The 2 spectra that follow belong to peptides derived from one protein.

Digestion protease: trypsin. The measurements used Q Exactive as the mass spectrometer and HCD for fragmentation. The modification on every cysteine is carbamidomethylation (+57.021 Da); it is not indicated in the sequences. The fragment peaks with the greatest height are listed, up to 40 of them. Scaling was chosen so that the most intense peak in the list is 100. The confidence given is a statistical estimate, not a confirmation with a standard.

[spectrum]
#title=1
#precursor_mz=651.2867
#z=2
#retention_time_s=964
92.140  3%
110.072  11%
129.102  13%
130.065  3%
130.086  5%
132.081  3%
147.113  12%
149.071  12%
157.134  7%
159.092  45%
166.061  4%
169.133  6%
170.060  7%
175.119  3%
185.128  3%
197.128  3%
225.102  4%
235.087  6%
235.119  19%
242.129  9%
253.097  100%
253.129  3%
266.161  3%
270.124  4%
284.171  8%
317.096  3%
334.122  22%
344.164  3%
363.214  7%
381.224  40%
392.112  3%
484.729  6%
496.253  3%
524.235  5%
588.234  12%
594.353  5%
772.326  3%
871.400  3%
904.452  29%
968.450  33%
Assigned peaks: 159.092 [imm W], 381.224 [y3], 968.450 [y8], 904.452 [y8-CH4SO], 334.122 [b2], 235.119 [PH internal], 129.102 [y1-H2O], 147.113 [y1], 588.234 [PVM[Oxidation]ED internal], 110.072 [imm H], 284.171 [y2], 363.214 [y3-H2O], 169.133 [PV-CO internal], 484.729 [y8++], 130.086 [y1-NH3], 270.124 [b2-CH4SO], 344.164 [M[Oxidation]PV internal], 197.128 [PV internal], 392.112 [M[Oxidation]ED internal], 772.326 [y6], 871.400 [y7], 496.253 [y4], 266.161 [y2-H2O]
Best match: WM[Oxidation]PVM[Oxidation]EDPHK
Estimated probability: 0.99

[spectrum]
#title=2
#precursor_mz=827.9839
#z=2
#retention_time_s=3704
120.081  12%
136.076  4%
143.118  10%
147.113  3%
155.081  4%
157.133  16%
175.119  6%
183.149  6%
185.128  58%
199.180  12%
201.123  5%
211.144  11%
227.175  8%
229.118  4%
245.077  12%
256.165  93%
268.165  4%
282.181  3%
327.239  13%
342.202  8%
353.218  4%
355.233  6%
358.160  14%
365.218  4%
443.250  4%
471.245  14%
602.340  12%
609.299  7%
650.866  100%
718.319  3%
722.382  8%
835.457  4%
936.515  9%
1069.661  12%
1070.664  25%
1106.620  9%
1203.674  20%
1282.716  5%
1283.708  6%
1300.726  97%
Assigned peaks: 650.866 [y12++], 1300.726 [y12], 256.165 [b3], 185.128 [b2], 1203.674 [y11], 157.133 [a2], 327.239 [a4], 120.081 [imm F], 199.180 [LL-CO internal], 602.340 [y11++], 936.515 [y8], 1106.620 [y10], 227.175 [LL internal], 722.382 [y6], 609.299 [y5], 1283.708 [y12-NH3], 355.233 [b4], 175.119 [y1], 1282.716 [y12-H2O], 268.165 [AVP internal], 155.081 [PG internal], 365.218 [AVPP internal]
Best match: ALAVPPGLTLLAFSER
Estimated probability: 0.99

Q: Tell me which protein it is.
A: Alanine--glyoxylate aminotransferase 1 (COPRO5265_1352, B5Y5X4, Coprothermobacter proteolyticus).

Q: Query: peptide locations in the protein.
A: ALAVPPGLTLLAFSER (192-207), WMPVMEDPHK (228-237).

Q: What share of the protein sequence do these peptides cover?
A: 26 of 376 residues covered (7%).